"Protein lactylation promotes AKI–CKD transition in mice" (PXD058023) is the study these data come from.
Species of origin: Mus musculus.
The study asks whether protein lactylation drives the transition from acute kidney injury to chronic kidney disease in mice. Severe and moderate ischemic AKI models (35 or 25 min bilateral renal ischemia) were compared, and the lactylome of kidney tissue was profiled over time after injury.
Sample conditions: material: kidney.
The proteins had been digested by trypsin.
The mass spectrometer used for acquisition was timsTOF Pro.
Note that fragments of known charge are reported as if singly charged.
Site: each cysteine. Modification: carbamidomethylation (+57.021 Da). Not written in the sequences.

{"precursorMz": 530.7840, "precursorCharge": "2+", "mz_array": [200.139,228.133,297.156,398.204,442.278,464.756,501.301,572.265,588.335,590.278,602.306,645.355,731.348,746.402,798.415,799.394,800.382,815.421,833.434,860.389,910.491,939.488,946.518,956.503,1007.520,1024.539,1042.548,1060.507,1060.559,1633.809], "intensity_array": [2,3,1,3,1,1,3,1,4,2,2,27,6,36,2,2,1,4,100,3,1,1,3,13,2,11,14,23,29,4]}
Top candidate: NLSTGSGK(+72.02)PK (confidence 90%)
PTMs: lactylation on K8 | Elemental formula: C44H77N13O17 | Matched intensity: 71% | Species: Mus musculus
Ions assigned:
y4+: 501.30
y5+: 588.34
y6+: 645.36
y7+: 746.40
y8+: 833.43
y9+: 946.52
b2+: 228.13
y8-H2O+: 815.42
y9-H2O++: 464.76
b3-H2O+: 297.16
b4-H2O+: 398.20
b8-H2O+: 799.39
b8-NH3+: 800.38
a2+: 200.14
precursor+: 1060.56